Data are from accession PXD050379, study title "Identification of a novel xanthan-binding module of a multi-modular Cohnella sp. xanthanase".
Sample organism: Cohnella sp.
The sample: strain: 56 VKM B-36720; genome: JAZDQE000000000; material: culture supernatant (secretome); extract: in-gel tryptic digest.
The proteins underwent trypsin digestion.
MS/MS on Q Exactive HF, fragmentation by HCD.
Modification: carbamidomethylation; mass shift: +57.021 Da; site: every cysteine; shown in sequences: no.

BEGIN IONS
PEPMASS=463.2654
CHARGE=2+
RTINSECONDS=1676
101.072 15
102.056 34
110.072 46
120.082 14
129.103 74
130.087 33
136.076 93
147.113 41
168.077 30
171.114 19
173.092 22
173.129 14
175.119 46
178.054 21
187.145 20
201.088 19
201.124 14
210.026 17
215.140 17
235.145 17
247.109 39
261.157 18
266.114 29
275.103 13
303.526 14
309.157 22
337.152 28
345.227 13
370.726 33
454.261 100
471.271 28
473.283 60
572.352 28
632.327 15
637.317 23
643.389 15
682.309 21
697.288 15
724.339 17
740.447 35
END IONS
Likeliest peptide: QGPAVQAVR
Confidence in the match: 99%
Could also be: -
Theoretical neutral mass: 924.5141 Da | Mass error: +2.3 ppm | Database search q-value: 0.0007 | Source protein: O-methyltransferase (KB449_17470, A0ABT6TJM7) | Location: 181-189
Fragment ions: a1+ 101.072; b2-H2O+ 168.077; y1+ 175.119; b3-NH3+ 266.114; b4-NH3+ 337.152; y3+ 345.227; y7++ 370.726; p-H2O++ 454.261; y4+ 473.283; y5+ 572.352; y6+ 643.389; y7+ 740.447